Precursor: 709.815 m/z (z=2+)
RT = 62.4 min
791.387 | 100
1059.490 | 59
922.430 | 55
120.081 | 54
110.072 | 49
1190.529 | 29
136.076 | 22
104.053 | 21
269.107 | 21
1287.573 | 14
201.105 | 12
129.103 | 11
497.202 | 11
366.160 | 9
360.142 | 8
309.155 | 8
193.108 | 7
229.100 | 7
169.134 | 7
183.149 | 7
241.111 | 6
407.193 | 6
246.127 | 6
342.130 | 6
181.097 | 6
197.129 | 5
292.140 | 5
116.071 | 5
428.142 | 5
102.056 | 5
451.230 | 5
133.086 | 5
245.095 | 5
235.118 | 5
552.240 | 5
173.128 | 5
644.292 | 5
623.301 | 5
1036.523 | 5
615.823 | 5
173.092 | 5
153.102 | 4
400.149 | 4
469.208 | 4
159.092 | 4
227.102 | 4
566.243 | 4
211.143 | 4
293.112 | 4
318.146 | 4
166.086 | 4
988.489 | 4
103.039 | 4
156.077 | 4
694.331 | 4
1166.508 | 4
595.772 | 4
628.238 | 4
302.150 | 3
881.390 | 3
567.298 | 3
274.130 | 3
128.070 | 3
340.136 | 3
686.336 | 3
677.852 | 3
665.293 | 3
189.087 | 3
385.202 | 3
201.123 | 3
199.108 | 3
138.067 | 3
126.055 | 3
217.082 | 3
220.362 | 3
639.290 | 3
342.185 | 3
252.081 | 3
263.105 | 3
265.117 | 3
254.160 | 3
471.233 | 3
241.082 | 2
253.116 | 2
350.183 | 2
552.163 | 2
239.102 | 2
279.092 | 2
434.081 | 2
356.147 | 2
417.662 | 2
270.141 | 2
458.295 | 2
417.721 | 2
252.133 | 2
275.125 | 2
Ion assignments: y2 +FS = 253.116, y4 +PG = 407.193, y6 +RM = 694.331, y7 +P = 791.387, y8 +M = 922.430, y9 +H = 1059.490, y10 +M = 1190.529, y10 2+ = 595.772, y11 +P = 1287.573, y11 2+ = 644.292, b2 +MP = 229.100, b3 +M = 360.142, b4 +H = 497.202, b5 +M = 628.238, b7 +PR = 881.390, b10 +MPG = 1166.508, b3-H2O = 342.130, a2 = 201.105, a4 = 469.208, internal MH-CO = 241.111, internal PR = 254.160, internal MH = 269.107, internal PGF = 302.150, internal PMH = 366.160, internal MPR = 385.202, internal MHM = 400.149, imm(M) = 104.053, imm(H) = 110.072, imm(F) = 120.081
Possible identities:
  MPMHMPRMPGFS 99%
Modifications: none; Chemical formula: C61H95N17O14S4; Calculated mass: 1417.6127 Da; Intensity explained: 65%; Bonds covered: 9 of 11; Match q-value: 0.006; Protein: Enamelin (ENAM, Q9NRM1); Residues: 40-51; Taxon: Homo sapiens; Measured neutral mass: 1417.615 Da; Residues whose order the peaks leave open: P9-G10, F11-S12

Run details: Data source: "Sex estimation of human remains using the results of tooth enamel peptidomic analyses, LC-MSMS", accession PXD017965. Biological source: Homo sapiens. Conditions of this sample: material: tooth enamel (archaeological remains). Take into account that no protease digestion was applied to these peptides. Spectra were acquired on Q Exactive.